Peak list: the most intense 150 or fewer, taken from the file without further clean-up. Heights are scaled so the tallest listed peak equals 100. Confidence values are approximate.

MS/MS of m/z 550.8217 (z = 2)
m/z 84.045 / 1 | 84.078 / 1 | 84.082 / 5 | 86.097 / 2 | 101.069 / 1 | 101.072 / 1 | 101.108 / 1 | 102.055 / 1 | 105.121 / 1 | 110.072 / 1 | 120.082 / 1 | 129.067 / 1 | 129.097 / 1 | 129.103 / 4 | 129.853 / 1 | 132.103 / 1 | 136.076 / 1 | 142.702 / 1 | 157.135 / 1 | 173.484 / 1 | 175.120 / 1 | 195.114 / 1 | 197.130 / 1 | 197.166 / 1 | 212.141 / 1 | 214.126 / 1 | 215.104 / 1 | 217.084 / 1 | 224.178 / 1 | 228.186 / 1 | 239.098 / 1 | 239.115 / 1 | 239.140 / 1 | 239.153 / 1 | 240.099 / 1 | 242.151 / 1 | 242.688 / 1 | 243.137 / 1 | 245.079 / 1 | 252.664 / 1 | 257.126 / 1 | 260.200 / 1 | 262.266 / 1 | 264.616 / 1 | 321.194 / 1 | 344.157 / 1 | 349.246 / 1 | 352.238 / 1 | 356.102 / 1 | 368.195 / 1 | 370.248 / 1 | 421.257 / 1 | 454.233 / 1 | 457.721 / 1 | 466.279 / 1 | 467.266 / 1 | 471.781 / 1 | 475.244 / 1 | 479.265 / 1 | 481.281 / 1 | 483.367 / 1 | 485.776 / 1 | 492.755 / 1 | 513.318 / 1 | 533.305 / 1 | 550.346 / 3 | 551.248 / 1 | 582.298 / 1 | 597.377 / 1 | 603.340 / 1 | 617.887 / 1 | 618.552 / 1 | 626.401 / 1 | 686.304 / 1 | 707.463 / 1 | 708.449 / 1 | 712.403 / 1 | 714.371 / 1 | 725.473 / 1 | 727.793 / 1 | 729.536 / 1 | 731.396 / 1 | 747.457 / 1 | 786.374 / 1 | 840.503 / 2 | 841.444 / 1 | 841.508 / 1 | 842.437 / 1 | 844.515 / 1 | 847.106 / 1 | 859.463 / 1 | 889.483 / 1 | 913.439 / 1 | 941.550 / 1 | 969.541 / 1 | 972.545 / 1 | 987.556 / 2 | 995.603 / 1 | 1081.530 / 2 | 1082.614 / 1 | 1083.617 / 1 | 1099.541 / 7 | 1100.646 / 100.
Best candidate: KLQQKVDEL 90%
Theoretical neutral mass: 1099.6237 Da; Precursor error: +4.7 ppm; Protein match: Formin-binding protein 1 (FNBP1, Q96RU3); Residues: 413-421; Organism: Homo sapiens; Precursor neutral mass: 1099.629 Da; Stretches of unproven order: none
Ions assigned: 132.103 [y1], 475.244 [y4], 603.340 [y5], 731.396 [y6], 859.463 [y7], 972.545 [y8], 370.248 [b3], 626.401 [b5], 725.473 [b6], 840.503 [b7], 969.541 [b8], 243.137 [y2-H2O], 714.371 [y6-NH3], 841.444 [y7-H2O], 842.437 [y7-NH3], 224.178 [b2-H2O], 352.238 [b3-H2O], 481.281 [b4-NH3], 707.463 [b6-H2O], 708.449 [b6-NH3], 101.108 [a1], 84.045 [Imm-E-H2O], 84.082 [Imm-K-NH3], 86.097 [Imm-L/I], 101.072 [Imm-Q], 102.055 [Imm-E], 841.508 [b7 isotope]

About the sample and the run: Species of origin: Homo sapiens. These are peptides measured without any protease digest. MS used: Orbitrap Fusion.